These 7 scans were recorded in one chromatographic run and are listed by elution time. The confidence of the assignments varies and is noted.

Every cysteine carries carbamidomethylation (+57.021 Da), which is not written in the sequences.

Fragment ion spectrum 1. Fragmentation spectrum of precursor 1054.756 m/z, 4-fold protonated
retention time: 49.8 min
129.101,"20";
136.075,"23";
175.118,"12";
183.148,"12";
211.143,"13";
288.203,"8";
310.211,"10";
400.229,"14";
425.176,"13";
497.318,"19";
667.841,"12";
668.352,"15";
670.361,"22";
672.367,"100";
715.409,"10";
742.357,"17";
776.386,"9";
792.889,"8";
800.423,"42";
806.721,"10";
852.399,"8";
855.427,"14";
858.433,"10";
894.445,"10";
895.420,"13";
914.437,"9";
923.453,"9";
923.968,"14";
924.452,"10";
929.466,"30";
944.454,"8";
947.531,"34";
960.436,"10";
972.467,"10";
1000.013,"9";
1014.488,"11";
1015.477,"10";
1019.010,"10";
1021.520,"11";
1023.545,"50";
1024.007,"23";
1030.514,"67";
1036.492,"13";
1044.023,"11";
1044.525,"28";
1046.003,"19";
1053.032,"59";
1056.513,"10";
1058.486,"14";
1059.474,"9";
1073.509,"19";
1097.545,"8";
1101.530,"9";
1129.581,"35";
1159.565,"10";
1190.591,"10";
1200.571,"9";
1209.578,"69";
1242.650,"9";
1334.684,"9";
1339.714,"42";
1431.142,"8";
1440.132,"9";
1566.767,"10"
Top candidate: ISNANEISANTNNTCTISTSKFESQYPIVTEQPSAEIR isolated at M+1
Assignment confidence: 0.25
Close rivals: ISNANEISANTNN[Deamidated]TCTISTSKFESQYPIVTEQPSAEIR, 0.15; ISNANEISANTN[Deamidated]NTCTISTSKFESQYPIVTEQPSAEIR, 0.10; ISNAN[Deamidated]EISANTNNTCTISTSKFESQYPIVTEQPSAEIR, 0.10
Assigned peaks, taking the likeliest candidate: 672.37 -> y6; 1030.51 -> y9; 1053.03 -> y18-NH3²⁺; 1339.71 -> y12; 800.42 -> y7; 1129.58 -> y10; 929.47 -> y8; 136.08 -> Y immonium; 670.36 -> y12²⁺; 923.97 -> y16²⁺; 211.14 -> int. PI; 175.12 -> y1; 183.15 -> int. PI-CO; 1014.49 -> b10; 924.45 -> y24³⁺; 1190.59 -> y21-NH3²⁺; 310.21 -> int. PIV; 1242.65 -> y11; 288.20 -> y2

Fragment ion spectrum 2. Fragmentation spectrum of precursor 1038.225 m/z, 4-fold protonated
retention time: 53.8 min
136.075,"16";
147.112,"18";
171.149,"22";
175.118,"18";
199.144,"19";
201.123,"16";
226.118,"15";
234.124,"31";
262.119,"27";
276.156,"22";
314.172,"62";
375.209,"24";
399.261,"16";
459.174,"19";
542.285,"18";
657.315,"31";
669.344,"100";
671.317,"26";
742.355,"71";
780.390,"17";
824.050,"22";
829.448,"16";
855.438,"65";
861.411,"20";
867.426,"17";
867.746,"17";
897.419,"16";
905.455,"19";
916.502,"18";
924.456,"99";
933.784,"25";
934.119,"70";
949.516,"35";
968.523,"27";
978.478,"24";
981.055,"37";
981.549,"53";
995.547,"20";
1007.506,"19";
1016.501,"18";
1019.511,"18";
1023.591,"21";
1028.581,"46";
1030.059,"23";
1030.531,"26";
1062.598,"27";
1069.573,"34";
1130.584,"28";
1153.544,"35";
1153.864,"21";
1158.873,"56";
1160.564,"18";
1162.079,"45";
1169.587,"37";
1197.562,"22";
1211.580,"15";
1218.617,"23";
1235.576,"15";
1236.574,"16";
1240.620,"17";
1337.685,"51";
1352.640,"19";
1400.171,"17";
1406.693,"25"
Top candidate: VVDIDDPDMMVDSFTMPNISHSNIDYQTLLANSDHAK isolated at M+1
Assignment confidence: 0.85
Explained intensity: 26% | From protein: Transcription regulatory protein SNF2 (SNF2, P22082)
Assigned peaks: 742.36 -> y7; 855.44 -> y8; 314.17 -> b3; 1169.59 -> y21²⁺; 1069.57 -> y10; 657.32 -> b6; 968.52 -> y9; 671.32 -> y6; 171.15 -> a2; 199.14 -> b2; 459.17 -> int. DIDD; 147.11 -> y1; 542.29 -> b5; 201.12 -> y2-NH3; 136.08 -> Y immonium; 399.26 -> int. TLLA

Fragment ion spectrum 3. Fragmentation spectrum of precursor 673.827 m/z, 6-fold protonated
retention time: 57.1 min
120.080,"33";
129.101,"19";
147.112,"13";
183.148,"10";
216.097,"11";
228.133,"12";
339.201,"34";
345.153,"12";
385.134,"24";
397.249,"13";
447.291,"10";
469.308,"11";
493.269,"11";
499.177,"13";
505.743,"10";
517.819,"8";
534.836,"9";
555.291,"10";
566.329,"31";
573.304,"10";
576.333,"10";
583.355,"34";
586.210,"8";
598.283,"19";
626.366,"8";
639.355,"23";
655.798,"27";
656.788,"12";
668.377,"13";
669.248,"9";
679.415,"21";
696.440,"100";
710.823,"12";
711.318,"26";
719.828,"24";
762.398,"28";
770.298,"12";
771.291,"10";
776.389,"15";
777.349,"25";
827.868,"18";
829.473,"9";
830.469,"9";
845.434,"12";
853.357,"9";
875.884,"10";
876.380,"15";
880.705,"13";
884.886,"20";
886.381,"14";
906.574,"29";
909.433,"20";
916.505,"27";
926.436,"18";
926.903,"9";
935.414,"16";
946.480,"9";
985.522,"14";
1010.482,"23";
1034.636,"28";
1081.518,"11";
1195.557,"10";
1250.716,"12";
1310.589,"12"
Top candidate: KLNLNLPLQFSLPN[Deamidated]GDNSTTTNTDQN[Deamidated]NATM[Oxidation]GEETAKK
Assignment confidence: 0.60
Close rivals: KLNLNLPLQFSLPNGDNSTTTNTDQN[Deamidated]NATM[Oxidation]GEETAKK isolated at M+1, 0.15; KLNLNLPLQFSLPNGDN[Deamidated]STTTNTDQN[Deamidated]NATM[Oxidation]GEETAKK, 0.10
From protein: Transcription regulatory protein SNF12 (SNF12, P53628)
Assigned peaks, taking the likeliest candidate: 696.44 -> b6; 339.20 -> b3-NH3; 583.36 -> b5; 120.08 -> F immonium; 566.33 -> b5-NH3; 906.57 -> b8; 1034.64 -> b9; 762.40 -> y7; 655.80 -> y12²⁺; 711.32 -> y13-NH3²⁺; 777.35 -> y14²⁺; 719.83 -> y13²⁺; 385.13 -> int. PN[Deamidated]GD; 1010.48 -> y9; 679.42 -> b6-NH3; 884.89 -> y16²⁺; 909.43 -> y8; 598.28 -> y11²⁺; 129.10 -> y1-H2O; 827.87 -> y15²⁺; 935.41 -> y17²⁺; 876.38 -> y16-NH3²⁺; 886.38 -> y25³⁺; 147.11 -> y1; 499.18 -> int. PN[Deamidated]GDN; 397.25 -> b7²⁺; 228.13 -> int. LN; 710.82 -> y13-H2O²⁺; 1250.72 -> b11-H2O; 845.43 -> y8-CH4SO; 1310.59 -> y12; 1081.52 -> y10; 469.31 -> b4; 216.10 -> int. TN; 576.33 -> y5; 1195.56 -> y11; 875.88 -> y16-H2O²⁺; 573.30 -> int. PLQFS; 447.29 -> y4; 505.74 -> y9²⁺; 946.48 -> y9-CH4SO; 926.90 -> y17-NH3²⁺; 517.82 -> b9²⁺; 586.21 -> int. PN[Deamidated]GDNS

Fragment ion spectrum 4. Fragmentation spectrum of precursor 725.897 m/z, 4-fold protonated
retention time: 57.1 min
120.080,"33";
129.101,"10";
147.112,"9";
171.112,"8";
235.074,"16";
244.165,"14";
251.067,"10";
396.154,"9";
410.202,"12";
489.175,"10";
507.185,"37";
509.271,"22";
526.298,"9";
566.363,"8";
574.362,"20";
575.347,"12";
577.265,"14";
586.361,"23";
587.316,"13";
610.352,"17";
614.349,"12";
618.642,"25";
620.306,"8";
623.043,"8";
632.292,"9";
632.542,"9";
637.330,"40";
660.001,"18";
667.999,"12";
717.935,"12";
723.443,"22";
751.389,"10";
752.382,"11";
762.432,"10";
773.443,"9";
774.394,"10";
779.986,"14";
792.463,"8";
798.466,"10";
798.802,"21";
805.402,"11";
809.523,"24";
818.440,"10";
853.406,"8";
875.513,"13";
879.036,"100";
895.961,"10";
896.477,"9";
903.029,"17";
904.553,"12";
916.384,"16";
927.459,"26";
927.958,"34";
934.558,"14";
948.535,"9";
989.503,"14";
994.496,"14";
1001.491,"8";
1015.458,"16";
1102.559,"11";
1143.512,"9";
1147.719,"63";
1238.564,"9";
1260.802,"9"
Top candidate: SM[Oxidation]SGQPPTNVQPTIGQLPQLPKLNLPK isolated at M+1
Assignment confidence: 0.85
Explained intensity: 54% | From protein: SWI/SNF chromatin-remodeling complex subunit SNF5 (SNF5, P18480)
Assigned peaks: 879.04 -> y16²⁺; 1147.72 -> y10; 637.33 -> int. PPTNVQ; 507.19 -> b5; 809.52 -> y7; 586.36 -> y16³⁺; 723.44 -> y13²⁺; 509.27 -> int. PPTNV; 798.80 -> y22³⁺ 13C; 574.36 -> y10²⁺; 610.35 -> int. PTIGQL; 916.38 -> b9; 235.07 -> b2; 1015.46 -> b10; 244.17 -> y2; 934.56 -> y17-NH3²⁺; 779.99 -> y14²⁺; 410.20 -> int. PPTN; 129.10 -> y1-H2O; 489.18 -> b5-H2O; 798.47 -> y22³⁺; 1143.51 -> b11; 1260.80 -> y11; 147.11 -> y1; 171.11 -> int. IG; 566.36 -> int. PKLNL

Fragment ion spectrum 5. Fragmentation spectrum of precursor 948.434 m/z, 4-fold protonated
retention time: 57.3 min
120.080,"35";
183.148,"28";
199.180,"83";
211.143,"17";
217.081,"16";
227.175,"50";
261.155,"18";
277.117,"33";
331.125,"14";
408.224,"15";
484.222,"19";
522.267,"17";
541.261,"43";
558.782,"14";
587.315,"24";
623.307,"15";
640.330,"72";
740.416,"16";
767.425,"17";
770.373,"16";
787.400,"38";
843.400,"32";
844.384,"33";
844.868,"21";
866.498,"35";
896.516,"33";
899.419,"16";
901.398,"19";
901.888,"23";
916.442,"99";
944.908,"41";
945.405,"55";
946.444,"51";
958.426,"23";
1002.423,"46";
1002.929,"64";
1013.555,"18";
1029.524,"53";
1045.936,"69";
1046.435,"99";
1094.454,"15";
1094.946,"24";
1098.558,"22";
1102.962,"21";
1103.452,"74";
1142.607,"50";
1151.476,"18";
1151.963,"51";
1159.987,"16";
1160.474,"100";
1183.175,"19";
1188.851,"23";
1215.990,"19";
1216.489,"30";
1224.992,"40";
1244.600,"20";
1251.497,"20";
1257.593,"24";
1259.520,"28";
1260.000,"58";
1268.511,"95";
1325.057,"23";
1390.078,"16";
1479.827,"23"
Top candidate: ILPLSNEVFEISENN[Deamidated]SDSNSNNN[Deamidated]GNKDSSFNFNK
Assignment confidence: 0.35
Close rivals: ILPLSNEVFEISEN[Deamidated]NSDSNSNNN[Deamidated]GNKDSSFNFNK, 0.20; ILPLSNEVFEISENN[Deamidated]SDSNSN[Deamidated]NNGNKDSSFNFNK, 0.05; ILPLSNEVFEISENN[Deamidated]SDSNSNN[Deamidated]NGNKDSSFNFNK, 0.05
The fragments leave the site open.
Assigned peaks, taking the likeliest candidate: 1160.47 -> y21²⁺; 1046.44 -> y19²⁺ 13C; 1268.51 -> y23²⁺; 199.18 -> a2; 1103.45 -> y20²⁺; 640.33 -> int. PLSNEV; 1045.94 -> y19²⁺; 1002.93 -> y18²⁺ 13C; 1260.00 -> y23-NH3²⁺; 945.41 -> y17²⁺ 13C; 1151.96 -> y21-NH3²⁺; 227.18 -> b2; 1142.61 -> b10; 1002.42 -> y18²⁺; 541.26 -> int. PLSNE; 944.91 -> y17²⁺; 1224.99 -> y22²⁺; 120.08 -> F immonium; 866.50 -> b8; 277.12 -> int. FE; 843.40 -> y7; 1216.49 -> y22-NH3²⁺; 1259.52 -> y23-H2O²⁺; 183.15 -> int. LP-CO; 1094.95 -> y20-NH3²⁺; 1257.59 -> y11; 1325.06 -> y24²⁺; 958.43 -> y8; 1188.85 -> y32³⁺; 901.40 -> y16²⁺; 1215.99 -> y22-H2O²⁺; 1013.56 -> b9; 261.16 -> y2; 1151.48 -> y21-H2O²⁺; 522.27 -> y4; 767.43 -> b7; 211.14 -> int. LP; 217.08 -> int. SE; 408.22 -> y3; 1094.45 -> y20-H2O²⁺; 331.13 -> int. SNE

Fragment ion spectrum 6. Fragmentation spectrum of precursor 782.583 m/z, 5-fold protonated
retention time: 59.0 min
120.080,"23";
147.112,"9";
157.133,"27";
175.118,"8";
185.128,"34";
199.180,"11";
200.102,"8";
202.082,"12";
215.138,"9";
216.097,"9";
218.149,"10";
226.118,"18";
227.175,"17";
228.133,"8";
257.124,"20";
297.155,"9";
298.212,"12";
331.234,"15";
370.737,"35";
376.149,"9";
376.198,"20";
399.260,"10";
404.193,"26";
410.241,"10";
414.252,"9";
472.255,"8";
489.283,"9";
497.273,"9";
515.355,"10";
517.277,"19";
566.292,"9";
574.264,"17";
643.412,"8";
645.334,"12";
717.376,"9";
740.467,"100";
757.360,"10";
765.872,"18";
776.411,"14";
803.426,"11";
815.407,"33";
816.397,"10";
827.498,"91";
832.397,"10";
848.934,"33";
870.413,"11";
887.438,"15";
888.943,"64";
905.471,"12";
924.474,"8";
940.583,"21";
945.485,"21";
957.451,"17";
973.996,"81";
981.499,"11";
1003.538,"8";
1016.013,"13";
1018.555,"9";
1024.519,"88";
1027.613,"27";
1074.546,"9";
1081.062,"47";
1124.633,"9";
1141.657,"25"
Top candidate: AANFIQNQSPQFNSPYDSNNSNTNLNSLSPQAILAK isolated at M+1
Assignment confidence: 0.35
Close rivals: AANFIQNQSPQFN[Deamidated]SPYDSNNSNTNLNSLSPQAILAK, 0.10; AANFIQNQSPQFNSPYDSNNSNTN[Deamidated]LNSLSPQAILAK, 0.10; AANFIQNQSPQFNSPYDSNNSN[Deamidated]TNLNSLSPQAILAK, 0.10
A deamidated peptide is hard to tell from a heavier isotope of the unmodified one.
Assigned peaks, taking the likeliest candidate: 740.47 -> y7; 827.50 -> y8; 370.74 -> y7²⁺; 1027.61 -> y10; 404.19 -> b4; 1141.66 -> y11; 120.08 -> F immonium; 940.58 -> y9; 257.12 -> b3; 376.20 -> a4; 517.28 -> b5; 574.26 -> int. PQFNS; 331.23 -> y3; 887.44 -> b8; 298.21 -> int. AIL; 645.33 -> b6; 870.41 -> b8-NH3; 410.24 -> int. PQAI; 515.36 -> y5; 218.15 -> y2; 147.11 -> y1; 376.15 -> int. PYD; 414.25 -> y8²⁺; 297.16 -> int. PQA; 489.28 -> a5; 1124.63 -> y11-NH3; 643.41 -> y6

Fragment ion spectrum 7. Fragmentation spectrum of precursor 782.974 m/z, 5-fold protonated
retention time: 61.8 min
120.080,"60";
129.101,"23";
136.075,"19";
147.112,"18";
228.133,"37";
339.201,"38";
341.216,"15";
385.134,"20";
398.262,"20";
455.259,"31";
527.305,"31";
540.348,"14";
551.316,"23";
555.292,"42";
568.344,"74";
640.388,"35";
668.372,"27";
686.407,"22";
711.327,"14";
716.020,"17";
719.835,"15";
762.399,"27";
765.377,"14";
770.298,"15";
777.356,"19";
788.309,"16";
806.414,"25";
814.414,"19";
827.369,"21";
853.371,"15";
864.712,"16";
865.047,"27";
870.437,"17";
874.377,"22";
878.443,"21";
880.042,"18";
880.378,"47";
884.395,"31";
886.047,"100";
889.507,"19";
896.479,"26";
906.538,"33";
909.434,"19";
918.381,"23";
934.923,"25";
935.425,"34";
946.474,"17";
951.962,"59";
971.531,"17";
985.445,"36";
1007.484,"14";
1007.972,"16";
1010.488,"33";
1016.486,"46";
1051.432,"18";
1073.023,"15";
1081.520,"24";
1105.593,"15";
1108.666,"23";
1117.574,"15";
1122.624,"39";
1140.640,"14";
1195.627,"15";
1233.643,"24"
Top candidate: LNLNLPLQFSLPN[Deamidated]GDNSTTTNTDQNNATM[Oxidation]GEETAKK isolated at M+2
Assignment confidence: 0.65
Close rivals: LNLNLPLQFSLPNGDN[Deamidated]STTTNTDQNNATM[Oxidation]GEETAKK isolated at M+2, 0.15; LNLNLPLQFSLPNGDNSTTTNTDQNNATM[Oxidation]GEETAKK isolated at M+3, 0.10
A deamidated peptide is hard to tell from a heavier isotope of the unmodified one.
From protein: Transcription regulatory protein SNF12 (SNF12, P53628)
Assigned peaks, taking the likeliest candidate: 886.05 -> y25³⁺; 568.34 -> b5; 120.08 -> F immonium; 1122.62 -> b10-H2O; 339.20 -> int. PLQ; 228.13 -> b2; 985.45 -> y18²⁺; 935.43 -> y17²⁺ 13C; 906.54 -> b8; 1010.49 -> y9; 884.40 -> y16²⁺; 455.26 -> b4; 762.40 -> y7; 934.92 -> y17²⁺; 1081.52 -> y10; 551.32 -> b5-NH3; 129.10 -> y1-H2O; 827.37 -> y15²⁺; 385.13 -> int. PN[Deamidated]GD; 909.43 -> y8; 889.51 -> b8-NH3; 147.11 -> y1; 341.22 -> b3; 1140.64 -> b10; 540.35 -> a5

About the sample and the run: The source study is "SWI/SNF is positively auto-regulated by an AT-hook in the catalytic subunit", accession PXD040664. This sample is of Saccharomyces cerevisiae origin. The sample: material: purified SWI/SNF complex bound to nucleosomes; treatment: BS3 crosslinking; dose: 115 uM BS3; time: 2 h crosslinking. For digestion, trypsin was used. MS2 spectra: HCD, acquired on LTQ Orbitrap Elite.